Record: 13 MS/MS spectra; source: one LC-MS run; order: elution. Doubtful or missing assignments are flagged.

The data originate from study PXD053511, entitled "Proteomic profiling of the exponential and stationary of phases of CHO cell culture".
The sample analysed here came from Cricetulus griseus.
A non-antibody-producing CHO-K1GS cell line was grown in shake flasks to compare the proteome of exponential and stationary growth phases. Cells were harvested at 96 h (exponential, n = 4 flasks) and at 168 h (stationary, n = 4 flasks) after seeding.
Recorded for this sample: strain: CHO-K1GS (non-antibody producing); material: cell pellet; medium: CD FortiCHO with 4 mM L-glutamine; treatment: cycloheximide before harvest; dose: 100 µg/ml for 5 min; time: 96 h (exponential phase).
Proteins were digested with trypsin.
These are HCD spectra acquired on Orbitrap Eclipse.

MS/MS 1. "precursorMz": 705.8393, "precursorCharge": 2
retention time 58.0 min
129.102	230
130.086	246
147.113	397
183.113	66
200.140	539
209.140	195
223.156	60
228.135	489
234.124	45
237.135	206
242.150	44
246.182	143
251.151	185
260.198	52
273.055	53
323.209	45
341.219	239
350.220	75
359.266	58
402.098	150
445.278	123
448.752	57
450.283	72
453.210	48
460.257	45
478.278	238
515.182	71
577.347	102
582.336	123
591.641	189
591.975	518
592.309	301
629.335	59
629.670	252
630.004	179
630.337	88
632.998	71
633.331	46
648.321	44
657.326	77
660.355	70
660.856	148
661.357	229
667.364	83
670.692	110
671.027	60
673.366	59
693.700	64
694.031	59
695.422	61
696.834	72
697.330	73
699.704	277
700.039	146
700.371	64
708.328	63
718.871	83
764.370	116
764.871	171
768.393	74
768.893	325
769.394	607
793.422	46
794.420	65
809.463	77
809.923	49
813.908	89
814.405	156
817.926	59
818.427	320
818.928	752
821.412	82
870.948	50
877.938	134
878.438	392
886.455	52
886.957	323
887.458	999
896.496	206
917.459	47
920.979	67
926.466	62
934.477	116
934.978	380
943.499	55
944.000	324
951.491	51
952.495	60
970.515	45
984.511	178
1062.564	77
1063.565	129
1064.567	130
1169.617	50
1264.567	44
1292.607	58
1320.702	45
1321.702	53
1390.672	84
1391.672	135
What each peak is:
  147.11 y1
  130.09 y1-NH3
  129.10 y1-H2O
  896.50 y8
  402.10 b3
  582.34 y5
  445.28 y4
  809.46 y7
  697.33 precursor-NH3²⁺
  696.83 precursor-H2O²⁺
  515.18 b4
  695.42 y6
  448.75 y8²⁺
  273.06 b2
  260.20 y2
  1264.57 b11
Suggested sequence: C(pyrocam)EELSNLHGQLK [weak]

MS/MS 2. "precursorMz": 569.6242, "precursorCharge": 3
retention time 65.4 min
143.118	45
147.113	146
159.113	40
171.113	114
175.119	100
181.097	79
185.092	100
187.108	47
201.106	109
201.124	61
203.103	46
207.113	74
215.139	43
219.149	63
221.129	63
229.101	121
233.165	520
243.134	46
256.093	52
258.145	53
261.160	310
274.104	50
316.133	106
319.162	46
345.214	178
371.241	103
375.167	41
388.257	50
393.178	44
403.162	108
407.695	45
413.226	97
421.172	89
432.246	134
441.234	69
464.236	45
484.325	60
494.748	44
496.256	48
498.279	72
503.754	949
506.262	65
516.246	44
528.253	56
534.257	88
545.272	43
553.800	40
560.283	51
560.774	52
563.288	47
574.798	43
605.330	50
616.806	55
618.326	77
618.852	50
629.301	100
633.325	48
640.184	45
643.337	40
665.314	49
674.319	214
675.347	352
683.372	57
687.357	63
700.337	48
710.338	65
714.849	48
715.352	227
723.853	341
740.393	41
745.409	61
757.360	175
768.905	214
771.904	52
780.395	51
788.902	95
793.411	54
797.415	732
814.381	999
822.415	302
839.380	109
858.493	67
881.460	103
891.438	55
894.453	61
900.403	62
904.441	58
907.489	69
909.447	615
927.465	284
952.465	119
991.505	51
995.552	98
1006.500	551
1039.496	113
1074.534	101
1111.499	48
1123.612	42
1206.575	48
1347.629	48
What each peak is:
  814.38 y8
  909.45 y9-H2O
  233.17 a2
  723.85 y14²⁺
  261.16 b2
  927.47 y9
  674.32 y13²⁺
  757.36 y7
  1074.53 y10
  175.12 y1
  629.30 y5
  413.23 y3
  421.17 N(deam)GTF internal
  528.25 y4
  616.81 y12²⁺
  256.09 N(deam)GT-H2O internal
  780.40 b7
  605.33 a6
  274.10 N(deam)GT internal
  665.31 y13-H2O²⁺
  633.33 b6
  714.85 y14-H2O²⁺
  700.34 y6
  1347.63 y13
  407.70 y8²⁺
  464.24 y9²⁺
Suggested sequence: IFVN(deam)GTFIGGATDTHR [very strong]
Calculated monoisotopic mass: 1705.8424 Da
Share of listed intensity explained: 37%

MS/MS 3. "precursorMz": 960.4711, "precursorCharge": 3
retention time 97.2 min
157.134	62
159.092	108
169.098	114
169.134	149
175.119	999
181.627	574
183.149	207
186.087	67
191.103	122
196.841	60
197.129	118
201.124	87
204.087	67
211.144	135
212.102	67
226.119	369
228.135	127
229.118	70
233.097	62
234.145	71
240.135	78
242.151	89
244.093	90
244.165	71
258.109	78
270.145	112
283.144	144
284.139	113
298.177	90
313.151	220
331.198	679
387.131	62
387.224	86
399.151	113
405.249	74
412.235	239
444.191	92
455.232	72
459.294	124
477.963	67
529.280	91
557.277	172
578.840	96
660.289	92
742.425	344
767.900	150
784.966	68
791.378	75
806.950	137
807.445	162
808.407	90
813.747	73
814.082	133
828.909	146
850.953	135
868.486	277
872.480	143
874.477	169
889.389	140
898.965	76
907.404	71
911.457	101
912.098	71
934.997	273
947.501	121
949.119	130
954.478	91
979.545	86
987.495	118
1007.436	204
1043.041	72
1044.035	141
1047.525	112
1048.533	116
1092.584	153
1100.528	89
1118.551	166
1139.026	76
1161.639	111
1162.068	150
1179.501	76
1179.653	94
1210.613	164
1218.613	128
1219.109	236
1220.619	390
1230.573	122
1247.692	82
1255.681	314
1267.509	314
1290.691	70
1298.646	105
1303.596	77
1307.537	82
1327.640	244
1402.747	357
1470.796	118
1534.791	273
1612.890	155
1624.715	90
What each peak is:
  331.20 y3
  226.12 b2
  1402.75 y12
  742.43 y6
  1255.68 y11
  1267.51 b11
  1327.64 y23²⁺
  412.24 PWK internal
  1219.11 y21²⁺ iso1
  313.15 b3
  557.28 b5
  1118.55 y19²⁺
  807.45 y14²⁺ iso1
  1612.89 y14
  1162.07 y20²⁺
  806.95 y14²⁺
  1218.61 y21²⁺
  459.29 y4
  987.50 y17²⁺
  159.09 Imm-W
  444.19 b4
  529.28 a5
  1624.72 b14
  898.97 y16-NH3²⁺
  791.38 b7
  234.15 y2
Suggested sequence: PQSMLSFDC(cam)SNPLFGQTLNPWKPSK [very strong]
Calculated monoisotopic mass: 2878.3782 Da
Share of listed intensity explained: 35%
From protein: Fatty-acid amide hydrolase 1 (Faah, G3GYM8)
Organism: Cricetulus griseus

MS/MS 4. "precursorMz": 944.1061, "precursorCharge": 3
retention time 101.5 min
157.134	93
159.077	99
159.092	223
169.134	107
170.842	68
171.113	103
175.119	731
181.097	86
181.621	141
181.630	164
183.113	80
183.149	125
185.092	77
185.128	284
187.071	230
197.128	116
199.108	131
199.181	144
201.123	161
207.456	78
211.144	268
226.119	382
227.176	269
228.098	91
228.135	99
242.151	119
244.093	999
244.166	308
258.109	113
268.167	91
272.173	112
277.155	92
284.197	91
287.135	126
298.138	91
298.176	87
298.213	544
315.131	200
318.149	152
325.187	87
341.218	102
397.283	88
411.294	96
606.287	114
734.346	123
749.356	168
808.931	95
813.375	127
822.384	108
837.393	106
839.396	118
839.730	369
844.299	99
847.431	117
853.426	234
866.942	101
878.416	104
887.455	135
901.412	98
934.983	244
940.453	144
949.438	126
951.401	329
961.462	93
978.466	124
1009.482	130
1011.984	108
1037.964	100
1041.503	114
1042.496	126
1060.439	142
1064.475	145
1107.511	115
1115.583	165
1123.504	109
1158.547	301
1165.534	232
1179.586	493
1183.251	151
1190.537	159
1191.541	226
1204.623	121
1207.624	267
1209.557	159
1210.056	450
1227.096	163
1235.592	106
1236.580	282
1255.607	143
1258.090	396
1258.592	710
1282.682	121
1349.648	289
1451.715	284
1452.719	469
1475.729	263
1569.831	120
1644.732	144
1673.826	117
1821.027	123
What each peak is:
  244.09 b3
  1258.59 y20²⁺ iso1
  1179.59 y10
  1210.06 y19²⁺ iso1
  1258.09 y20²⁺
  244.17 y2
  187.07 b2
  315.13 b4
  749.36 y6
  1115.58 y10-CH4SO
  1209.56 y19²⁺
  287.14 a4
  978.47 y8-NH3
  1011.98 y16²⁺
  159.08 a2
Suggested sequence: DAGAPTYMYEFQYLPSFVSDM(ox)RPK via the M+1 peak [strong]
Calculated monoisotopic mass: 2828.2826 Da
Share of listed intensity explained: 25%

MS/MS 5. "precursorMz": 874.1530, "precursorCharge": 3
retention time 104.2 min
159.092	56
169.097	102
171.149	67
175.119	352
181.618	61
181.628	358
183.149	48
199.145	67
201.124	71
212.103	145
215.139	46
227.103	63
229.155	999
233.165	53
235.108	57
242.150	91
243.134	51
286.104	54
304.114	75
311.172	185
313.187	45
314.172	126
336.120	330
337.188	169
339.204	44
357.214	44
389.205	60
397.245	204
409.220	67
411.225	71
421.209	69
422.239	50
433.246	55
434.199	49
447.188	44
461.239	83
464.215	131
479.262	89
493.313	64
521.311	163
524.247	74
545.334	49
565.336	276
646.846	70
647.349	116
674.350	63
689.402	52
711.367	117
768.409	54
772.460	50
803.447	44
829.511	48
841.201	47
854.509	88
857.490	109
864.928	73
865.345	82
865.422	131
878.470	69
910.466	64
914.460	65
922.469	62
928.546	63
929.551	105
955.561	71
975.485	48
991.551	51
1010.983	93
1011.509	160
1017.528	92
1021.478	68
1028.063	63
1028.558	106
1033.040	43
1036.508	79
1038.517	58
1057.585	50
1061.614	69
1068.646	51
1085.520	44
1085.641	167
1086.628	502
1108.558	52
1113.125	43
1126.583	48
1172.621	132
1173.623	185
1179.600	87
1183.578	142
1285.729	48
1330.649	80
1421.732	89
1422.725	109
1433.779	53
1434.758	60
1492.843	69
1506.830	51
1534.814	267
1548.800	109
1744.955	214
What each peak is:
  229.16 y2
  565.34 y6
  1534.81 b15
  1744.96 b17
  397.25 y4
  311.17 b6-H2O²⁺
  337.19 PAPA internal
  1085.64 y11
  521.31 PLPNV internal
  1011.51 b10
  314.17 ALE internal
  711.37 b14²⁺
  647.35 b13²⁺ iso1
  1422.73 b14 iso1
  1028.56 b20²⁺ iso1
  479.26 PNVPA internal
  1421.73 b14
  1179.60 b12
  411.23 PALE internal
  646.85 b13²⁺
  910.47 b9
  1028.06 b20²⁺
  1108.56 b11
  422.24 PLPN internal
  313.19 b3
Suggested sequence: KPSPTQAAETPALELPLPNVPAPAPL via the M+1 peak [strong]
Calculated monoisotopic mass: 2618.4320 Da
Share of listed intensity explained: 38%

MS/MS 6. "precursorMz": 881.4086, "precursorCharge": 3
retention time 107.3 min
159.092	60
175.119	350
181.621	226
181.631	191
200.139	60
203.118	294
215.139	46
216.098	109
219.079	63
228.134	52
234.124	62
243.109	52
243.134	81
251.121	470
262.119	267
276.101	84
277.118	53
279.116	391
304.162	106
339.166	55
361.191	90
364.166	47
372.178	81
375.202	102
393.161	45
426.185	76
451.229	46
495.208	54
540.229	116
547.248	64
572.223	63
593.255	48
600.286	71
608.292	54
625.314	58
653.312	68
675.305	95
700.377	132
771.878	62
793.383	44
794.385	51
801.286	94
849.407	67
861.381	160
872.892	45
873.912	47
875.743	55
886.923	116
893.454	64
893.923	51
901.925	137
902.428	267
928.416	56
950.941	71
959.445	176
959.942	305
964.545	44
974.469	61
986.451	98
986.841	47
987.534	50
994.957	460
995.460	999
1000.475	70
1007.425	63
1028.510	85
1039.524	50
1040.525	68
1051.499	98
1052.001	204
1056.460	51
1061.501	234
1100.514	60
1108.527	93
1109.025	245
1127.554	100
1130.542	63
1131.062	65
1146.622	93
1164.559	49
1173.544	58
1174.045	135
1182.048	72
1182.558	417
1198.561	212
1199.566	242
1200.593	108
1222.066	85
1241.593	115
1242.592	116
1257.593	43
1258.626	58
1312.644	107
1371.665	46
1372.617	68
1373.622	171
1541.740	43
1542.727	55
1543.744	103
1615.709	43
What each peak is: none
Suggested sequence: none found

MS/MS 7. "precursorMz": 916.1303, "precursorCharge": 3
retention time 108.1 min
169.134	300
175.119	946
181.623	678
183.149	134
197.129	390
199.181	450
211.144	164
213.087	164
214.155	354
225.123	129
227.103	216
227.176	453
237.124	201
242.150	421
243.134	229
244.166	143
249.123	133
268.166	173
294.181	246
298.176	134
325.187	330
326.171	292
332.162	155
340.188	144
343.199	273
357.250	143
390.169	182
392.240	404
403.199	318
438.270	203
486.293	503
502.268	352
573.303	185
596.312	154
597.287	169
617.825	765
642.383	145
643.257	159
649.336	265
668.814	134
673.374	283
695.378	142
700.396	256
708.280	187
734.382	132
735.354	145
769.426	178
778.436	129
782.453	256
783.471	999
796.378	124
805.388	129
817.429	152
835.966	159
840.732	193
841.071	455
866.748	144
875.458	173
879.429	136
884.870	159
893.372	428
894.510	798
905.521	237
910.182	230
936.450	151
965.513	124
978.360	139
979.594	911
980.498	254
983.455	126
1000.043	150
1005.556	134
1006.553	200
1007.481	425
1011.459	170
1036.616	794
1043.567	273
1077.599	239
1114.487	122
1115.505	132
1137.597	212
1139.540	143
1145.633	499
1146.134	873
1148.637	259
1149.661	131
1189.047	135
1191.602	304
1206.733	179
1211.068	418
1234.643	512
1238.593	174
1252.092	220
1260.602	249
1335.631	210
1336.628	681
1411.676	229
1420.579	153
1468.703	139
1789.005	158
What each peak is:
  175.12 y1
  617.83 y11²⁺
  1234.64 y11
  227.18 b2
  199.18 a2
  1211.07 y22²⁺
  343.20 y6²⁺
  782.45 y7
  1260.60 y23²⁺
  1411.68 b13
  1252.09 y23-NH3²⁺
  1137.60 y10
Suggested sequence: LLVGSTDQLLDAFTPPEEPTLQPAR, carrying a potassium ion in place of a proton (+37.956 Da) at an undetermined site [weak]

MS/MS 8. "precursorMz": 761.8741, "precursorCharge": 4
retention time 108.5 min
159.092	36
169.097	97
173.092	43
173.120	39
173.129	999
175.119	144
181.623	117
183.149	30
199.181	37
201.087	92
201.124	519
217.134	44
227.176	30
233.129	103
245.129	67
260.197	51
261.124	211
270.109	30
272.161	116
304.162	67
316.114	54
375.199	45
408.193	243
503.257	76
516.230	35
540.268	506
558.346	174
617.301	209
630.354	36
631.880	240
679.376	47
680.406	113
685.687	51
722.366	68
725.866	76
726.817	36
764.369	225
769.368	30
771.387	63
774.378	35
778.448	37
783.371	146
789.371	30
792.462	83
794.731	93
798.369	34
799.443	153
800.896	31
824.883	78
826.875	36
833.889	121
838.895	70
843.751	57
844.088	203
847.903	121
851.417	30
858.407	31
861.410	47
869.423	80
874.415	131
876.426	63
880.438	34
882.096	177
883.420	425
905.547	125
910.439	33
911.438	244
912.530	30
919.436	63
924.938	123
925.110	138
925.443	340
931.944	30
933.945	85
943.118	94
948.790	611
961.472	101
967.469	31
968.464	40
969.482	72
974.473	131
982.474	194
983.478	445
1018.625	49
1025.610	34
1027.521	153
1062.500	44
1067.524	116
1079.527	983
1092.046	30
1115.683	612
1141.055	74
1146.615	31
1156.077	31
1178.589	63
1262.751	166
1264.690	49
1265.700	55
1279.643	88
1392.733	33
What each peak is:
  173.13 a2
  1079.53 y9
  948.79 y25³⁺
  201.12 b2
  540.27 y9²⁺
  983.48 b18²⁺
  883.42 b16²⁺
  925.44 y24³⁺ iso1
  911.44 y7
  764.37 y6
  617.30 y5
  982.47 y8
  882.10 y23³⁺
  1027.52 y18²⁺
  175.12 y1
  925.11 y24³⁺
  974.47 b18-H2O²⁺
  874.42 b16-H2O²⁺
  924.94 b17-H2O²⁺
  272.16 b3
  1067.52 b20²⁺
  169.10 PA internal
  794.73 y21³⁺
  201.09 AE internal
  1279.64 y11
  933.95 b17²⁺
  503.26 y4
  1141.06 b21²⁺
  304.16 y2
  1178.59 y10
  843.75 y22³⁺
  316.11 AED internal
  375.20 y3
  1062.50 y9-NH3
  173.09 AE-CO internal
  826.88 b15²⁺
  516.23 b5
  1392.73 y12
  1156.08 y20²⁺
  858.41 y15²⁺
Suggested sequence: SLAEDFAEQPIKDAVITVPAFFNQAER with a calcium ion in place of two protons (+37.947 Da) (unlocalised) [strong]

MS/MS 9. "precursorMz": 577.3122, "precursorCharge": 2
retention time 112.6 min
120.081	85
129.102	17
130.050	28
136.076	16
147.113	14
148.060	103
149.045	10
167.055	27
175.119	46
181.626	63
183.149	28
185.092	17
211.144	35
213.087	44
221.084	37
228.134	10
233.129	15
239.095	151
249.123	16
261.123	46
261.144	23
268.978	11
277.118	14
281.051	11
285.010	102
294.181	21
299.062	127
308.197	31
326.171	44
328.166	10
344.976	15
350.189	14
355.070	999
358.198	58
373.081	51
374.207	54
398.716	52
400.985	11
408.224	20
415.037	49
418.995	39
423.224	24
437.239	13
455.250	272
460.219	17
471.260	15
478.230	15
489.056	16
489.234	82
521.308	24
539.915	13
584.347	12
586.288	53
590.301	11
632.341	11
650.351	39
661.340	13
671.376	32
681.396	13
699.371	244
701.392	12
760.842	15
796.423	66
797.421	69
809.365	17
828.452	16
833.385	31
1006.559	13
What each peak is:
  455.25 y4
  699.37 b6
  148.06 y1
  796.42 b7
  358.20 y3
  374.21 IPY internal
  586.29 b5
  213.09 b2
  326.17 b3
  671.38 a6
  308.20 PIP internal
  130.05 y1-H2O
  423.22 b4
  261.14 y2
  185.09 a2
  136.08 Imm-Y
  828.45 y7
  471.26 PIPY internal
  681.40 PIPYLP internal
  437.24 y4-H2O
  1006.56 b9
  584.35 PIPYL internal
Suggested sequence: DPIPYLPPLE [very strong]
Calculated monoisotopic mass: 1152.6067 Da
Share of listed intensity explained: 32%

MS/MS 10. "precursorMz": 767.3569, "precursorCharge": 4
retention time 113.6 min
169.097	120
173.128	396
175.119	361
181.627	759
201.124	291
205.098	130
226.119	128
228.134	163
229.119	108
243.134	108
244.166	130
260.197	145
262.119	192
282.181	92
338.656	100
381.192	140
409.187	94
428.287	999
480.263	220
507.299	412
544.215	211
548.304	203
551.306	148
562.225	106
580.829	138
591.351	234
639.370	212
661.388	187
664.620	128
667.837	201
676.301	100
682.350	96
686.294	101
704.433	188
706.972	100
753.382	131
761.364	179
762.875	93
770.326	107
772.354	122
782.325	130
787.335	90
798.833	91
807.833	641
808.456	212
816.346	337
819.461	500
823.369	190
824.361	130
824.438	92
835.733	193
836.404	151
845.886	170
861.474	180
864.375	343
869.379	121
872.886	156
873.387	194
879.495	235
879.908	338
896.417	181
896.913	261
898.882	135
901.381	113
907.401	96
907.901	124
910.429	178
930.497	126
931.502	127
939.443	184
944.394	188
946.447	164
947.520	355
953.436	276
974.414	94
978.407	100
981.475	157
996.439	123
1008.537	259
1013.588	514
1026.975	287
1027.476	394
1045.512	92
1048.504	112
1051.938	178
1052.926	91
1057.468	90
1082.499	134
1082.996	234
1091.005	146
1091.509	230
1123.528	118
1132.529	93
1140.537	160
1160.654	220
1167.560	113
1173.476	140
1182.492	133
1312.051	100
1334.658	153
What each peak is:
  428.29 y4
  819.46 y7
  1027.48 y17²⁺ iso1
  947.52 y8
  879.91 y15²⁺
  1026.98 y17²⁺
  953.44 y16²⁺
  591.35 y5
  1083.00 y18-NH3²⁺ iso1
  1091.51 y18²⁺ iso1
  544.22 b5-H2O
  823.37 y14²⁺
  704.43 y6
  1140.54 y19²⁺
  1091.01 y18²⁺
  260.20 y2
  1082.50 y18-NH3²⁺
  931.50 y8-NH3 iso1
  930.50 y8-NH3
  869.38 b8-NH3
  562.23 b5
  282.18 PAL internal
  787.34 b7
Suggested sequence: QGFDNPQVQFFIGDLC(cam)SQQDLYPALK, carrying a calcium ion in place of two protons (+37.947 Da) at an undetermined site [strong]

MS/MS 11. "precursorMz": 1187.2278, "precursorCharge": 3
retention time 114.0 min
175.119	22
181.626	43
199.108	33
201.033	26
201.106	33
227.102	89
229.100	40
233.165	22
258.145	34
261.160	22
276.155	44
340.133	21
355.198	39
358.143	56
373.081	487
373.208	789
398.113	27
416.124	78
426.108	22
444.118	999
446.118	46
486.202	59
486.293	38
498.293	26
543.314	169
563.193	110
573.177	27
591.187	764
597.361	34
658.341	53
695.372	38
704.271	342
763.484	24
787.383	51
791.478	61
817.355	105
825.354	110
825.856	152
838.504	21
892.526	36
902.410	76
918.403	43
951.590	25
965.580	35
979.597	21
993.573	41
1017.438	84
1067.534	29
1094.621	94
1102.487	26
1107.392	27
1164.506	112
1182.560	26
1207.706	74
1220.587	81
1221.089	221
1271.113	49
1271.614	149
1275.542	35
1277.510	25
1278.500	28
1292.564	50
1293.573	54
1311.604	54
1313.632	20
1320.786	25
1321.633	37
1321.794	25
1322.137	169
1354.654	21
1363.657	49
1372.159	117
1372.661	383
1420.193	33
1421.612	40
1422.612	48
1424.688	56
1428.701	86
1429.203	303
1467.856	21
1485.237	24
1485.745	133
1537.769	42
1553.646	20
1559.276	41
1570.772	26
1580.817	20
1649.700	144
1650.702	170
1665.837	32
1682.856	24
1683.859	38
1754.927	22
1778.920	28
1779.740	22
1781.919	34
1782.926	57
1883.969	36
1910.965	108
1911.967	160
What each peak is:
  444.12 b5
  373.21 y3
  591.19 b6
  373.08 b4
  704.27 b7
  1221.09 y21²⁺ iso1
  1650.70 y14 iso1
  543.31 y5
  1911.97 b18 iso1
  825.86 y14²⁺ iso1
  1649.70 y14
  1372.16 y24²⁺
  1164.51 y10
  563.19 a6
  825.35 y14²⁺
  1910.97 b18
  817.36 b8
  227.10 EP internal
  1428.70 y25²⁺
  1017.44 y9
  1220.59 y21²⁺
  416.12 a5
  902.41 y8
  486.20 PMEQ internal
  1782.93 b17 iso1
  358.14 EPM internal
  1293.57 y11 iso1
  658.34 y6
  787.38 y7
  1292.56 y11
  1363.66 y24-NH3²⁺
  1271.11 y22²⁺
  1422.61 y12 iso1
  276.16 y2
  918.40 b9
  1421.61 y12
  229.10 PM internal
  355.20 y3-H2O
  1683.86 b16 iso1
  486.29 y4
  1321.63 y23²⁺
  1275.54 y11-NH3
  258.15 y2-H2O
  1781.92 b17
  199.11 TP internal
  1420.19 y25-NH3²⁺
  201.11 PM-CO internal
  1665.84 b16-NH3
  573.18 b6-H2O
  1102.49 b11-H2O
  201.03 b2
  1682.86 b16
  1485.24 y26²⁺
  426.11 b5-H2O
  233.17 FL-CO internal
  261.16 FL internal
  340.13 EPM-H2O internal
Suggested sequence: C(pyrocam)GDGAFLLTTTPRPVIVEPMEQFDDEDGLPEK [moderate]

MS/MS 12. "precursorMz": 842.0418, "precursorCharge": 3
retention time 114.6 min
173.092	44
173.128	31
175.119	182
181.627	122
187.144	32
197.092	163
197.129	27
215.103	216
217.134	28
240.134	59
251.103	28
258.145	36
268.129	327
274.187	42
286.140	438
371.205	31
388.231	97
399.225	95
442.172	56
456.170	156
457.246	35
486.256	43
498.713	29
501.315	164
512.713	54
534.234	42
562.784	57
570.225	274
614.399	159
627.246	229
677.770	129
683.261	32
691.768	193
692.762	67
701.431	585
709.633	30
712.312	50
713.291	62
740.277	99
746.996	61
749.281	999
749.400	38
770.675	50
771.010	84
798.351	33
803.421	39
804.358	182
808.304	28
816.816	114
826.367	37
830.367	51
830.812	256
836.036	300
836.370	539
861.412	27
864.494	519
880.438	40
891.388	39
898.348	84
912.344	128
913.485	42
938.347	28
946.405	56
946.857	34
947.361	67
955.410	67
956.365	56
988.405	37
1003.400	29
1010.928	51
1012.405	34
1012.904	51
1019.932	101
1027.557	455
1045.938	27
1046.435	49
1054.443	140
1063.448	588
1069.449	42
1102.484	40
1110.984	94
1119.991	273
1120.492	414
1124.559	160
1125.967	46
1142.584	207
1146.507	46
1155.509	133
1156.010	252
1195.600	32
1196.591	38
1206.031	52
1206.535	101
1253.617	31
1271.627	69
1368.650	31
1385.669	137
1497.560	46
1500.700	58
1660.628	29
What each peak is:
  701.43 y6
  836.37 precursor-NH3³⁺
  864.49 y7
  1027.56 y8
  836.04 precursor-H2O³⁺
  1142.58 y9
  175.12 y1
  501.32 y4
  614.40 y5
  1385.67 y11
  1155.51 b11-H3PO4
  388.23 y3
  1271.63 y10
  1500.70 y12
  1497.56 b13
  173.09 b2
  274.19 y2
  1368.65 y11-NH3
  371.21 y3-NH3
  1253.62 y10-H2O
  1660.63 b14
Suggested sequence: ATALS(ph)EEELDNEDYYSLLNVR [strong]
Calculated monoisotopic mass: 2523.1054 Da
Share of listed intensity explained: 31%

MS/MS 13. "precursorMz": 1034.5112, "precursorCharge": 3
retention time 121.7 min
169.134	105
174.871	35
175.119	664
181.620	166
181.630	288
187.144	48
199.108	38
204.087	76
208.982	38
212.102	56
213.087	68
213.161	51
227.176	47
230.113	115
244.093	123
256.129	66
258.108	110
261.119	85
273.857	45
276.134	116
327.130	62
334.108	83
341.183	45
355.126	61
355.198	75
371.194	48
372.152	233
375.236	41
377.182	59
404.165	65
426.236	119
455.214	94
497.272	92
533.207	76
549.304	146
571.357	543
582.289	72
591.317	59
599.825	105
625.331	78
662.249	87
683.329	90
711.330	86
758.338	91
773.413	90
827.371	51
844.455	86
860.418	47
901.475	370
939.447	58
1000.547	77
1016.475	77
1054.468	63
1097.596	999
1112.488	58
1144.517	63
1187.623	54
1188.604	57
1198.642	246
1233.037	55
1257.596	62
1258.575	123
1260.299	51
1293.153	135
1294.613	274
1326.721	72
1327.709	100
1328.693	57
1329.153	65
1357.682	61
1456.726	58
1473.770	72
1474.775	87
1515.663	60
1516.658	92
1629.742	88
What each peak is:
  1097.60 y11
  175.12 y1
  571.36 y5
  901.48 y9
  1198.64 y12
  372.15 b4
  549.30 y11²⁺
  244.09 b3
  426.24 QTPV internal
  276.13 FQ internal
  230.11 QT internal
  258.11 QE internal
  599.83 y12²⁺
  455.21 PLED internal
  1516.66 b14 iso1
  773.41 y7
  683.33 PLEDLD internal
  1474.78 y14 iso1
  711.33 b7
  844.46 y8
  1000.55 y10
  355.20 TPVG internal
  1473.77 y14
  582.29 b6
  213.09 DP internal
  1054.47 b10
  355.13 b4-NH3
  1515.66 b14
  377.18 FQT internal
  591.32 y12-NH3²⁺
  939.45 b9
  212.10 QT-H2O internal
  371.19 QEL internal
  375.24 y3
  199.11 TP internal
Suggested sequence: N(deam)GAQPLEDLDGFQELFQTPVGASDPVTVR [strong]
Calculated monoisotopic mass: 3100.4989 Da
Share of listed intensity explained: 62%